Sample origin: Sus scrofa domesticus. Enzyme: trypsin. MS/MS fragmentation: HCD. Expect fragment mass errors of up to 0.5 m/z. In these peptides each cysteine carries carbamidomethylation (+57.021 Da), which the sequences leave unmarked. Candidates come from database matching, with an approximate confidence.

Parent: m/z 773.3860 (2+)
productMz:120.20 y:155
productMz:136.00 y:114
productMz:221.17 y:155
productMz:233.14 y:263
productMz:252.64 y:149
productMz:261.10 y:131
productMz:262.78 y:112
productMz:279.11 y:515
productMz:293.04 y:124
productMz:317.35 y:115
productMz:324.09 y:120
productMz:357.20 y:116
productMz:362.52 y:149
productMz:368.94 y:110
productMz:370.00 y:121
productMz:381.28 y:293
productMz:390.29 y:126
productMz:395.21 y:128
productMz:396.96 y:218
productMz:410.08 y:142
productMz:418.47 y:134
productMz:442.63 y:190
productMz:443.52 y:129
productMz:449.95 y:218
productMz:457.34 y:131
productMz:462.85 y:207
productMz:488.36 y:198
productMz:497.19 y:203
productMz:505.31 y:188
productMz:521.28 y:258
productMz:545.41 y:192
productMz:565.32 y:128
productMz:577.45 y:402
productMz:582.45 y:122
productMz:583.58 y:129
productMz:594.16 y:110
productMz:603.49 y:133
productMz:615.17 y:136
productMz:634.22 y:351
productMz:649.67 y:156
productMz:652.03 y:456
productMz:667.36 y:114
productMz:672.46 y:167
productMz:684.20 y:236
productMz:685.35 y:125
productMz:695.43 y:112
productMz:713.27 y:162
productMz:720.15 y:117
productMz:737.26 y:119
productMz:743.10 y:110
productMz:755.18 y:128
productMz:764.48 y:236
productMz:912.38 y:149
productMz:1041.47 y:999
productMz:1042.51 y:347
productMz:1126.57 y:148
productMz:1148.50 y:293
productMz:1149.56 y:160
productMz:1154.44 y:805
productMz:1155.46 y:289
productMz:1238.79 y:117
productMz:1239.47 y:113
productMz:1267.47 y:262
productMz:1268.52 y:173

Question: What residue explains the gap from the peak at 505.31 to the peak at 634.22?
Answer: Here the gap is 128.91, a match for glutamate (E) with its residue mass of 129.04.

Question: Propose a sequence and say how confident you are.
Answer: DSGHPASPYEIIFL (99%)

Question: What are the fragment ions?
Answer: 279.11 [y2+]; 505.31 [y4+]; 634.22 [y5+]; 672.46 [y12++]; 396.96 [b4+]; 565.32 [b6+]; 652.03 [b7+]; 912.38 [b9+]; 1041.47 [b10+]; 1154.44 [b11+]; 1267.47 [b12+]; 261.10 [y2-H2O+]; 368.94 [a4+]; 764.48 [precursor-H2O++]; 120.20 [imm(F)]; 136.00 [imm(Y)]; 1042.51 [b10+ iso1]; 1155.46 [b11+ iso1]; 1268.52 [b12+ iso1]